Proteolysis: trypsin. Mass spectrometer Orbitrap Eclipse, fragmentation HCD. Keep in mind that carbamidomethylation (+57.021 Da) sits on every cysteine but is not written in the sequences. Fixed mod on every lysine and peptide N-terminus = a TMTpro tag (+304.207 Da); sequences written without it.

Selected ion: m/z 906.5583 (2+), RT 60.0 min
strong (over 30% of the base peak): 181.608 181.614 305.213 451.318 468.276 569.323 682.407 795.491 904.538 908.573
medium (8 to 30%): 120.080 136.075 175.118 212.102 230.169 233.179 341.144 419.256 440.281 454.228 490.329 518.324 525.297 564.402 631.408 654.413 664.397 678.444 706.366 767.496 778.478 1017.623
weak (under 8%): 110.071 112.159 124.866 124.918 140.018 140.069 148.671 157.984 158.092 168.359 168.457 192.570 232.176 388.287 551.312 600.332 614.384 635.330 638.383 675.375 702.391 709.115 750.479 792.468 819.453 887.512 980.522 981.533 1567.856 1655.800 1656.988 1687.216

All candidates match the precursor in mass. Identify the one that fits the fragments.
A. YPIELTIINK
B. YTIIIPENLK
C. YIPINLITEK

B (YTIIIPENLK).

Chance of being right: 99%
Marked peaks:
immonium Y 136.075
whole tag 305.213
PEN internal 341.144
a(1)+ 440.281
y(1)+ 451.318
IPEN internal 454.228
b(1)+ 468.276
b(2)-H2O+ 551.312
y(2)+ 564.402
b(2)+ 569.323
a(3)+ 654.413
b(3)-H2O+ 664.397
y(3)+ 678.444
b(3)+ 682.407
a(4)+ 767.496
b(4)+ 795.491
y(5)-NH3+ 887.512
y(5)+ 904.538
b(5)+ 908.573
y(6)+ 1017.623